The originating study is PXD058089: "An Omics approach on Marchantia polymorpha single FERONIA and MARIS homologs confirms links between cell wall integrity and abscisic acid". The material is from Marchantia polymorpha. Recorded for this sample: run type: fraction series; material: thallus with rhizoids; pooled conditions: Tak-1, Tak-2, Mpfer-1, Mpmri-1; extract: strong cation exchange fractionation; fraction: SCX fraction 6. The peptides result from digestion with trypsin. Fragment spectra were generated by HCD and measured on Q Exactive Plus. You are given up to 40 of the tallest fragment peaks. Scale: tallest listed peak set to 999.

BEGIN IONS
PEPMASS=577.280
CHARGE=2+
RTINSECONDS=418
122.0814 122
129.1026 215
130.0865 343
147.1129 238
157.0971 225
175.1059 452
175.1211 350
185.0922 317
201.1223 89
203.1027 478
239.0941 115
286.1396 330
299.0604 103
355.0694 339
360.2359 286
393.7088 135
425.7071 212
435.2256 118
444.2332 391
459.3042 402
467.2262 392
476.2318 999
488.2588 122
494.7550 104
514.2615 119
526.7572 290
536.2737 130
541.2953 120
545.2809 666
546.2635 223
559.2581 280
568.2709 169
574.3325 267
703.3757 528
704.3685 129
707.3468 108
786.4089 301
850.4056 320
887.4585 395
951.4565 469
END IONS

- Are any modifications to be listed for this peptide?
  Yes. Modification(s): oxidation on M4.

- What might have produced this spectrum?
  TTTM[Oxidation]EDVGKR
Confidence in the match: secure

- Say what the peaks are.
  - y1 +R, 175.12
- y3 +GK, 360.24
- y4 +V, 459.30
- y5 +D, 574.33
- y6 +E, 703.38
- y7 +M[Oxidation], 850.41
- y7^2, 425.71
- y8 +T, 951.46
- y8^2, 476.23
- y9^2 +T, 526.76
- b2 +TT, 203.10
- y7-CH4SO, 786.41
- y7-CH4SO^2, 393.71
- y8-CH4SO, 887.46
- y8-CH4SO^2, 444.23
- y8-H2O^2, 467.23
- y9-CH4SO^2, 494.76
- b2-H2O, 185.09
- b3-H2O, 286.14
- a2, 175.11
- precursor-CH4SO^2, 545.28
- precursor-H2O^2, 568.27
- internal-VG-CO, 129.10
- internal-VG, 157.10

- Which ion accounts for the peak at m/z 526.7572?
  The ion observed at m/z 526.7572 is y9^2. It represents the last 9 residues (TTMEDVGKR), charge 2+.

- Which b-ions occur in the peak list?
  b2.

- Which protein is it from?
  VHS domain-containing protein (AXG93_3005s1230, A0A176WLE0), residues 136 to 145.